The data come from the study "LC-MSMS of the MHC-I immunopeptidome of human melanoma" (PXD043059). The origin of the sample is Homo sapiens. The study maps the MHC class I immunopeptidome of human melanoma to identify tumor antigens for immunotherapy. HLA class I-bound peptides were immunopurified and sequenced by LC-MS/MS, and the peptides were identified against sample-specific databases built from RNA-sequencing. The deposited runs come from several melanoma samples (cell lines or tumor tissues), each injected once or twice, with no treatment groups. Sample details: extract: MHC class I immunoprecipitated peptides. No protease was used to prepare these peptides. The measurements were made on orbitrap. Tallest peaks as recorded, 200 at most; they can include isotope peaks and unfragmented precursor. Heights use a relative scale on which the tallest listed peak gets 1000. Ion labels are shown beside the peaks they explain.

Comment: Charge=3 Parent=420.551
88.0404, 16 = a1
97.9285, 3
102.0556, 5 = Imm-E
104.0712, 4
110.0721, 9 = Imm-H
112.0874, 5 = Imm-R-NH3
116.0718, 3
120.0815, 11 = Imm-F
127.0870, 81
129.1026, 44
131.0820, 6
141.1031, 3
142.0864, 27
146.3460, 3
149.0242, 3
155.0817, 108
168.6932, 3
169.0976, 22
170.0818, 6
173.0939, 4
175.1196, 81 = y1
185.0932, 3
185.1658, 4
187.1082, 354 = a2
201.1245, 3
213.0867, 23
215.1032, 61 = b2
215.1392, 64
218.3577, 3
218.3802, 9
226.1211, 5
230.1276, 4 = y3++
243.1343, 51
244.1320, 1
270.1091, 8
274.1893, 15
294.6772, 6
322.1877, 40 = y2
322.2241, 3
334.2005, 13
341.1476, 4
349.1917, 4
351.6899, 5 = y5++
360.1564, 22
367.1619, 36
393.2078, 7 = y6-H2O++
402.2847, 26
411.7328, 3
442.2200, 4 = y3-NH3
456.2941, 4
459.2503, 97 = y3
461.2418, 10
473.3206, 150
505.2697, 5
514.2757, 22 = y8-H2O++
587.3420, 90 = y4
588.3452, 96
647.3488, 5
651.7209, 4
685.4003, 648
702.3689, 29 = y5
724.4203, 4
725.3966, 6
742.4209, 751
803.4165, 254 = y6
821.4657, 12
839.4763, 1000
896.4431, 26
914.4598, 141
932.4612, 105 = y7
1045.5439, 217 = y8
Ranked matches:
#1 DVLETDKHFR (firm, 99%)
Elemental formula: C55H86N16O18
Theoretical neutral mass: 1258.6306 Da
Backbone bonds with an ion: 8 of 9
Protein: Nucleobindin-2 (NUCB2, P80303)
Measured neutral mass: 1258.631 Da